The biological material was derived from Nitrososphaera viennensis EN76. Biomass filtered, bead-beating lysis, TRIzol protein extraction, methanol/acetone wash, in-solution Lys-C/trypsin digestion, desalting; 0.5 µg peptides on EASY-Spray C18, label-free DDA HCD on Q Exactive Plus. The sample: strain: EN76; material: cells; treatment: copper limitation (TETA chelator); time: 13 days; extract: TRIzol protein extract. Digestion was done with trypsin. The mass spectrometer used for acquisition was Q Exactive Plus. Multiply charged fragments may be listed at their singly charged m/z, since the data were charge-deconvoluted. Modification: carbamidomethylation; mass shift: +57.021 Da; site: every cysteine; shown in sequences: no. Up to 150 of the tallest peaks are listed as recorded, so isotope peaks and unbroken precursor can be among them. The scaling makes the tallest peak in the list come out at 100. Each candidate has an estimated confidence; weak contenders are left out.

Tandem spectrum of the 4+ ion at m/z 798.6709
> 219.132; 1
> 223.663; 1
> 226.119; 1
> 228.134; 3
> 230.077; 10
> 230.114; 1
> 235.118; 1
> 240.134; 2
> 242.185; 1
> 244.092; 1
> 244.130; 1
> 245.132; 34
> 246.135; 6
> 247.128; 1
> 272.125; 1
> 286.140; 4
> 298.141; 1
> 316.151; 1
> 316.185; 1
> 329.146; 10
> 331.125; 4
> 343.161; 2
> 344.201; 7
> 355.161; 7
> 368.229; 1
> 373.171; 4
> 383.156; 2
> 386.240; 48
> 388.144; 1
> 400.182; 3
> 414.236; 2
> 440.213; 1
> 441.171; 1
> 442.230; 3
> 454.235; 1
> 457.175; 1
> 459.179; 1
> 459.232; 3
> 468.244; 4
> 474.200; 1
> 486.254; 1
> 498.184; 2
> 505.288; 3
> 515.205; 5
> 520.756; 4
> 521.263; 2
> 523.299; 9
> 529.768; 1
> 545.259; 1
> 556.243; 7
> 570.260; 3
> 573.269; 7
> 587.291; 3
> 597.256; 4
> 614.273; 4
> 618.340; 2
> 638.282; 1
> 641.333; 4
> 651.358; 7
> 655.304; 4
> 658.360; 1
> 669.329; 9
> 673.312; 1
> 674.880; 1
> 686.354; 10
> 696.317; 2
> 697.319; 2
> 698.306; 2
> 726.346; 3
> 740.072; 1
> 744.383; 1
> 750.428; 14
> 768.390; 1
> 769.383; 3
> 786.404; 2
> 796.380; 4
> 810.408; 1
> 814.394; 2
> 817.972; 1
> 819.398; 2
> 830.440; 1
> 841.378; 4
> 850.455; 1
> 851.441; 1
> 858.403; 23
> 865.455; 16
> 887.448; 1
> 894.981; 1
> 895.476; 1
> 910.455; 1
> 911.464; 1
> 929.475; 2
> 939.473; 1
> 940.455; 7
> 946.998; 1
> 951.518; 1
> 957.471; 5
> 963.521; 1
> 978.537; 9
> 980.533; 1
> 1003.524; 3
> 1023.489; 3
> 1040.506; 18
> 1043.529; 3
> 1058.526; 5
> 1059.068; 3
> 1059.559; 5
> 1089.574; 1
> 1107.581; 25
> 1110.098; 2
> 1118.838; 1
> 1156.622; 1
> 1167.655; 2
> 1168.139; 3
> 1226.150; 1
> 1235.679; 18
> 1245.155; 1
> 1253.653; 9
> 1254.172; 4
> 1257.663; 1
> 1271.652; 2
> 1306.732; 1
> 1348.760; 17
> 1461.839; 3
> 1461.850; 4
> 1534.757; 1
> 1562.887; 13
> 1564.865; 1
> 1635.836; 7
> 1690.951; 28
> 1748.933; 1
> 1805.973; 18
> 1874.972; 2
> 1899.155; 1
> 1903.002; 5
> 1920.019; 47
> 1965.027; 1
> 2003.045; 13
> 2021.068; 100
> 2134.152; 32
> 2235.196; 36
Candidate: MLVDNLGDVTITNDGATILKEIDVQHPAAK
Reliability: 99%
Mods: none
Calculated mass: 3190.6544 Da
Matched intensity: 82%
Backbone bonds with an ion: 23 of 29
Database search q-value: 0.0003
Source protein: Archaeal thermosome (ths5, A0A060HJE7)
Neutral mass: 3190.654 Da
Order not shown by the fragments: M1-L2, G7-D8, G15-A16, P27-K30
Ions assigned:
386.240 y4
523.299 y5
651.358 y6
750.428 y7
865.455 y8
978.537 y9
1107.581 y10
1235.679 y11
618.340 y11++
1348.760 y12
674.880 y12++
1461.839 y13
1562.887 y14
1690.951 y16
1805.973 y17
1920.019 y18
2021.068 y19
2134.152 y20
2235.196 y21
1253.653 y24++
245.132 b2
344.201 b3
459.232 b4
573.269 b5
686.354 b6
858.403 b8
957.471 b9
1058.526 b10
368.229 y4-H2O
1089.574 y10-H2O
894.981 y17-NH3++
1903.002 y18-NH3
2003.045 y19-H2O
1059.068 y20-NH3++
1245.155 y24-NH3++
556.243 b5-NH3
669.329 b6-NH3
726.346 b7-NH3
841.378 b8-NH3
1040.506 b10-H2O
658.360 a6
929.475 a9
228.134 internal NL
230.077 internal DN
230.114 internal GAT
235.118 internal HP
240.134 internal PAA
242.185 internal LK
244.092 internal DGA
272.125 internal GDV
286.140 internal LGD
298.141 internal DVT-H2O
316.151 internal DVT
316.185 internal TIT
329.146 internal VDN
331.125 internal TND
343.161 internal DNL
373.171 internal GDVT
388.144 internal TNDG
400.182 internal DNLG
442.230 internal LVDN
486.254 internal KEID
246.135 b2 M+1
895.476 y17-NH3++ M+1